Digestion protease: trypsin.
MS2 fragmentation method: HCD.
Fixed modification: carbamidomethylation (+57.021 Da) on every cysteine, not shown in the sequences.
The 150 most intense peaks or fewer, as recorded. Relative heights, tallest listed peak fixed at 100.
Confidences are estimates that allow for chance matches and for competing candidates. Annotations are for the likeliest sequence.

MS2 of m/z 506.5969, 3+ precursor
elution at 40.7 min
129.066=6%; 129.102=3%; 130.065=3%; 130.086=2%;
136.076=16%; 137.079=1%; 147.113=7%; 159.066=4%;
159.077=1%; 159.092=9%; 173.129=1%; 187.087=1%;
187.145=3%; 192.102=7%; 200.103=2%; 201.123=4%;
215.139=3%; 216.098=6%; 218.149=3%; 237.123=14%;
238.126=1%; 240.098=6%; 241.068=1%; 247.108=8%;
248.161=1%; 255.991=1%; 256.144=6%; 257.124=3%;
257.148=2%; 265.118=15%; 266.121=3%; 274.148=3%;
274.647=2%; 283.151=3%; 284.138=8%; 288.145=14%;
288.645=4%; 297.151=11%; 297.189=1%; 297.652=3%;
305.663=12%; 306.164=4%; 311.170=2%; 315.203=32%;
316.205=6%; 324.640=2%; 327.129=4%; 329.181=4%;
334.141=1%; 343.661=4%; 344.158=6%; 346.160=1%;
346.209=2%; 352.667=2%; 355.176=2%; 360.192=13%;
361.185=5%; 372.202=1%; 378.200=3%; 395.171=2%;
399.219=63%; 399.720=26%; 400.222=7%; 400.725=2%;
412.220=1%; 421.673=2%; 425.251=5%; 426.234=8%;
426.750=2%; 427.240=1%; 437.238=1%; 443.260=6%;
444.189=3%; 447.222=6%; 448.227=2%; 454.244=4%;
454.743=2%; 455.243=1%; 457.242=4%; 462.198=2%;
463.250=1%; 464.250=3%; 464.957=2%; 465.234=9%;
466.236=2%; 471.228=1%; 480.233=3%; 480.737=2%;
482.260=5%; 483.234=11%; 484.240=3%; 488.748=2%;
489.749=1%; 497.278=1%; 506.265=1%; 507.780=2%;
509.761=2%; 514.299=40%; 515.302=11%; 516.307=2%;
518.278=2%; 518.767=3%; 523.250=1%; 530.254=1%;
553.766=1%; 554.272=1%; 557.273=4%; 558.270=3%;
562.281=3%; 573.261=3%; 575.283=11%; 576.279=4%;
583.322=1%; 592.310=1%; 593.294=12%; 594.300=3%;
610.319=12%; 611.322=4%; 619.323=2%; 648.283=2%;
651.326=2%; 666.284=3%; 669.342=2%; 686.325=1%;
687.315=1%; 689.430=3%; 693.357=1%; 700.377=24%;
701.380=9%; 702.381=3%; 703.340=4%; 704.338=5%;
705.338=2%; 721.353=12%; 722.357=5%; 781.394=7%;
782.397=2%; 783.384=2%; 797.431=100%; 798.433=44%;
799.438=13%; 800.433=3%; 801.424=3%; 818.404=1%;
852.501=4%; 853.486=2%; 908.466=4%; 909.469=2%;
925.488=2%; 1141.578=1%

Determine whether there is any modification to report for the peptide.
No modifications to list.

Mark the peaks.
147.113 = y1 +K, 218.149 = y2 +A, 315.203 = y3 +P, 443.260 = y4 +Q, 514.299 = y5 +A, 700.377 = y6 +W, 797.431 = y7 +P, 399.219 = y7++, 925.488 = y8 +Q, 463.250 = y8++, 265.118 = b2 +YT, 378.200 = b3 +L, 465.234 = b4 +S, 593.294 = b5 +Q, 721.353 = b6 +Q, 818.404 = b7 +P, 129.102 = y1-H2O, 130.086 = y1-NH3, 201.123 = y2-NH3, 425.251 = y4-H2O, 426.234 = y4-NH3, 908.466 = y8-NH3, 518.767 = y9-NH3++, 562.281 = y10-NH3++, 669.342 = y12-NH3++, 247.108 = b2-H2O, 360.192 = b3-H2O, 447.222 = b4-H2O, 575.283 = b5-H2O, 703.340 = b6-H2O, 237.123 = a2, 437.238 = a4, 693.357 = a6, 187.145 = int TL-CO, 200.103 = int AQ, 215.139 = int TL, 216.098 = int SQ, 256.144 = int PW-CO, 257.124 = int QQ, 284.138 = int PW, 311.170 = int LSQ-H2O, 329.181 = int LSQ, 344.158 = int SQQ, 355.176 = int PWA, 457.242 = int LSQQ, 483.234 = int QPWA, 651.326 = int PWAQPA, 136.076 = Imm-Y, 159.092 = Imm-W, 137.079 = Imm-Y isotope, 238.126 = a2 isotope, 257.148 = int PW-CO isotope, 266.121 = b2 isotope, 316.205 = y3 isotope, 399.720 = y7++ isotope, 400.222 = y7++ 2nd isotope, 400.725 = y7++ 3rd isotope, 427.240 = y4-NH3 isotope, 448.227 = b4-H2O isotope, 466.236 = b4 isotope, 484.240 = int QPWA isotope, 515.302 = y5 isotope, 516.307 = y5 2nd isotope, 594.300 = b5 isotope, 701.380 = y6 isotope, 702.381 = y6 2nd isotope, 722.357 = b6 isotope, 798.433 = y7 isotope, 799.438 = y7 2nd isotope, 909.469 = y8-NH3 isotope

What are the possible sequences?
YTLSQQPWAQPAK - 0.99

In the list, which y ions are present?
y1, y2, y3, y4, y5, y6, y7 and y8.

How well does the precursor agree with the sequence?
Error +0.9 ppm vs. calculated m/z 506.5964.

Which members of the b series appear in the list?
b2, b3, b4, b5, b6 and b7.